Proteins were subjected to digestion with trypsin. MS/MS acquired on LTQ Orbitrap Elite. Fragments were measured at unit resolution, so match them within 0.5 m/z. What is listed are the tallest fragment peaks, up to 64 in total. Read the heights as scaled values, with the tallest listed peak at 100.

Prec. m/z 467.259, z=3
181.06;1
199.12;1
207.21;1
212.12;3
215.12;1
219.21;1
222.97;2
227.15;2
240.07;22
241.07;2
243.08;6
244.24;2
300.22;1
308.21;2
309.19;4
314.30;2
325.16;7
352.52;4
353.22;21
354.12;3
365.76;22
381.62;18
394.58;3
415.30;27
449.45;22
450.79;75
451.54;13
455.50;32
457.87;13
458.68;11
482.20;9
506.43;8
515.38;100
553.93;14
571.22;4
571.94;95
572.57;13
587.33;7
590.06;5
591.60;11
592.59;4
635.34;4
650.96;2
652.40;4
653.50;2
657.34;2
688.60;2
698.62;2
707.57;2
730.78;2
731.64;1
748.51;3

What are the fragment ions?
309.19,y5++
365.76,y6++
415.30,y7++
450.79,y8++
515.38,y9++
571.94,y10++
381.62,y10+++
571.22,b5
553.93,b10++
240.07,b2-H2O
353.22,b3-H2O
482.20,b4-H2O
652.40,b6-H2O
653.50,b6-H2O isotope

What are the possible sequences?
EQLEAVLEGHLR[+6.0201]
How sure: near certain
Runners-up: n/a

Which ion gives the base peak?
The ion at m/z 515.38 is y9++, corresponding to the last 9 residues (EAVLEGHLR), charge 2+.